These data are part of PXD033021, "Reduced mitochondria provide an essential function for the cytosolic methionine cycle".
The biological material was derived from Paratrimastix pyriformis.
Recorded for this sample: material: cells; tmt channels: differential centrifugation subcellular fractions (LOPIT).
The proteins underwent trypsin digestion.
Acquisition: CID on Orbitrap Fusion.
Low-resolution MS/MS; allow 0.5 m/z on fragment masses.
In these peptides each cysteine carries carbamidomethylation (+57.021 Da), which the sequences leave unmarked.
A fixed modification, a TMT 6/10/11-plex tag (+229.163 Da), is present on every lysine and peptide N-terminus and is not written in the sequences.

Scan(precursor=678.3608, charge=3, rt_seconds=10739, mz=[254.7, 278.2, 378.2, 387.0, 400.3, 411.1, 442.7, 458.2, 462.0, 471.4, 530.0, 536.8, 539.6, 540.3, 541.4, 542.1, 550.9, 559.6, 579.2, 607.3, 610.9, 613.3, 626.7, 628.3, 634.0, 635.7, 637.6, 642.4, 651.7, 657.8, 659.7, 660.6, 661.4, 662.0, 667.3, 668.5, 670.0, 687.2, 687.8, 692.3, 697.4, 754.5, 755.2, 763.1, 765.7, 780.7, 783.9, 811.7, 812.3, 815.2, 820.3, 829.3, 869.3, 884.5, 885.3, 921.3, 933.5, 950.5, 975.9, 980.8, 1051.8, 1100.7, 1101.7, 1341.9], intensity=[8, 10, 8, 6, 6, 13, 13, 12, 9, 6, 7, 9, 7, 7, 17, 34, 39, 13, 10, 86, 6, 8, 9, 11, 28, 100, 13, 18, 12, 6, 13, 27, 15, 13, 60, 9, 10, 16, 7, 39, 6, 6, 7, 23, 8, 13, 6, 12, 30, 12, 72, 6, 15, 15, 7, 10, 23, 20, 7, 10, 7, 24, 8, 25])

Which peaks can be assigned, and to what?
b10(2+) 635.7, b9(2+) 607.3, y8 820.3, b8(2+) 550.9, y6 692.3, b8-18(2+) 542.1, b14(2+) 812.3, b8 1100.7, y9 933.5, b16(2+) 950.5, b4 642.4, b15(2+) 869.3, b6 884.5, y3 411.1, b6(2+) 442.7, b8 M+1 1101.7, b5(2+) 378.2

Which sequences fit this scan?
- LLGELESELGAPAINYD - 99%

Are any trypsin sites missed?
It has none.

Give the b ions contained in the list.
b4, b5, b6, b8, b9, b10, b14, b15 and b16.

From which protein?
Methionyl-tRNA synthetase (PAPYR_8011, A0ABQ8UIQ8), residues 13 to 29.